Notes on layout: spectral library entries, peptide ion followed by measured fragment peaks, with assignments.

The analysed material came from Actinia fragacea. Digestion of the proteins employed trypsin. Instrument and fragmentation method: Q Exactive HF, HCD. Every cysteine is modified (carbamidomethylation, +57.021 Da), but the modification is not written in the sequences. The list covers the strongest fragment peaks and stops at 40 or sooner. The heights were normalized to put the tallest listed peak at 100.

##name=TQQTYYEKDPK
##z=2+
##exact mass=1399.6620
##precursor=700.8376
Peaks
1200.464 <15> 1171.556 <17> [y9] 1157.512 <27> [b9]
1047.450 <11> 1043.501 <12> [y8] 919.882 <12>
919.356 <44> 911.376 <16> 882.360 <11>
805.339 <13> 783.298 <27> 782.300 <16>
781.296 <14> 779.391 <12> [y6] 712.257 <19>
711.264 <14> 691.283 <21> 597.231 <17>
596.234 <12> 392.156 <15> 341.145 <21> [b3-NH3]
340.162 <12> [b3-H2O] 323.135 <15> 304.161 <24>
262.086 <21> 244.166 <100> [y2] 230.114 <37> [b2]
226.155 <12> [y2-H2O] 200.103 <13> 195.077 <12>
175.119 <11> 172.108 <19> 155.082 <13>
147.113 <28> [y1] 136.076 <11> [Imm-Y] 133.043 <22>
129.103 <56> [y1-H2O] 119.082 <56> 110.072 <14>
101.072 <16> [Imm-Q]
Chance of being right: 0.99